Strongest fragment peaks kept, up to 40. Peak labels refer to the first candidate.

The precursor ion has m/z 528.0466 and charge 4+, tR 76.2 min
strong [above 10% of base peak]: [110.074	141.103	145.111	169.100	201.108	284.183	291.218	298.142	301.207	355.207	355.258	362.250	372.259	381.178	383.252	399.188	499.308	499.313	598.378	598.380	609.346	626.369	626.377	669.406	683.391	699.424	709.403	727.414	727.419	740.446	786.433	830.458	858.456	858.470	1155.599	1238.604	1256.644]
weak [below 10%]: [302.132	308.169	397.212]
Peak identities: immonium H at 110.074 | y1+ at 291.218 | b1+ at 301.207 | internal-AET at 302.132 | internal-AVH at 308.169 | b5-H2O++ at 355.207 | y2+ at 362.250 | b2-NH3+ at 383.252 | internal-PAET at 399.188 | y3+ at 499.308 | a4+ at 598.378 | y4+ at 598.380 | b4-NH3+ at 609.346 | y11++ at 626.369 | b4+ at 626.377 | y5+ at 669.406 | a5+ at 699.424 | b5-H2O+ at 709.403 | b5+ at 727.419 | y6+ at 740.446 | b6+ at 858.456 | b9+ at 1155.599 | b10+ at 1256.644
Peptide: [iTRAQ4plex]-RVPETMPAETLAAVHAK[iTRAQ4plex]
Confidence: secure
Modified residues: an iTRAQ 4-plex tag on the N-terminus and an iTRAQ 4-plex tag on K17
Elemental formula: C87[13C]6H157N25[15N]2O26S
Mass error: -3.9 ppm
Matched intensity: 69%
Bonds covered: 12 of 16
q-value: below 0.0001
Organism: Acidithiobacillus ferrooxidans

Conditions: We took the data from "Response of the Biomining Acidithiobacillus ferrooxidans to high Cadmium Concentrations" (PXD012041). The sample was sourced from Acidithiobacillus ferrooxidans ATCC 53993. Experimental condition: strain: ATCC 53993; material: cells; itraq mix: control (114), adapted to 100 mM CdSO4 (115), 60 min shock in 75 mM CdSO4 (116). Proteolysis: trypsin. Measurements were performed with TripleTOF 5600 as the instrument.